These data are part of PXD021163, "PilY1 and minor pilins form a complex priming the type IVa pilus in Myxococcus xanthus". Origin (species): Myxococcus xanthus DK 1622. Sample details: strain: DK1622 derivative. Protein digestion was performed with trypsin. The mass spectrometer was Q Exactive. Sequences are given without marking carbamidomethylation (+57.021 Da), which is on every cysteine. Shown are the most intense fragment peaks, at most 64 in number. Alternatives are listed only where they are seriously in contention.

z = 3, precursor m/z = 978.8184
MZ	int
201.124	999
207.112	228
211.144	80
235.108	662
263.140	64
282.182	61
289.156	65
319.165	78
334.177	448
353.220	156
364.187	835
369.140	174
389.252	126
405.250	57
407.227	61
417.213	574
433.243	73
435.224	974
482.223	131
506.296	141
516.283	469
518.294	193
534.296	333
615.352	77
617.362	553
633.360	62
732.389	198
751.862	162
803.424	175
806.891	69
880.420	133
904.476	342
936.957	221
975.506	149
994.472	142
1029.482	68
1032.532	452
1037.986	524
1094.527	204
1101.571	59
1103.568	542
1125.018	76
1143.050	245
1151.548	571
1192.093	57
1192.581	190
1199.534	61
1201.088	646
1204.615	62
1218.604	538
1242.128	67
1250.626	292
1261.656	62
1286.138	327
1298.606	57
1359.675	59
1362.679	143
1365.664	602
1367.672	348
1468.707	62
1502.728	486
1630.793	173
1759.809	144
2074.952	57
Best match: TVYAVVNLSDLEQHFDAGATADVETLR (0.99)
Modified residues: none
Elemental formula: C128H200N34O45
Precursor error: -2.5 ppm
Explained intensity: 91%
Taxon: Myxococcus xanthus
Observed mass: 2933.433 Da
Annotated peaks: 201.124 b2 | 207.112 internal YA-CO | 235.108 internal YA | 263.140 internal VY | 334.177 internal VYA | 364.187 b3 | 389.252 y3 | 407.227 a4 | 417.213 b4-H2O | 433.243 internal VYAV | 435.224 b4 | 506.296 a5 | 516.283 b5-H2O | 518.294 y4 | 534.296 b5 | 615.352 b6-H2O | 617.362 y5 | 633.360 b6 | 732.389 y6 | 751.862 y14^2 | 803.424 y7 | 806.891 y15-H2O^2 | 880.420 y16^2 | 904.476 y8 | 936.957 y17^2 | 975.506 y9 | 994.472 y18^2 | 1029.482 y19-NH3^2 | 1032.532 y10 | 1037.986 y19^2 | 1094.527 y20^2 | 1103.568 y11 | 1143.050 y21-NH3^2 | 1151.548 y21^2 | 1192.093 y22-H2O^2 | 1192.581 y22-NH3^2 | 1201.088 y22^2 | 1218.604 y12 | 1250.626 y23^2 | 1286.138 y24^2 | 1365.664 y13 | 1367.672 y25^2 | 1502.728 y14 | 1630.793 y15 | 1759.809 y16 | 2074.952 y19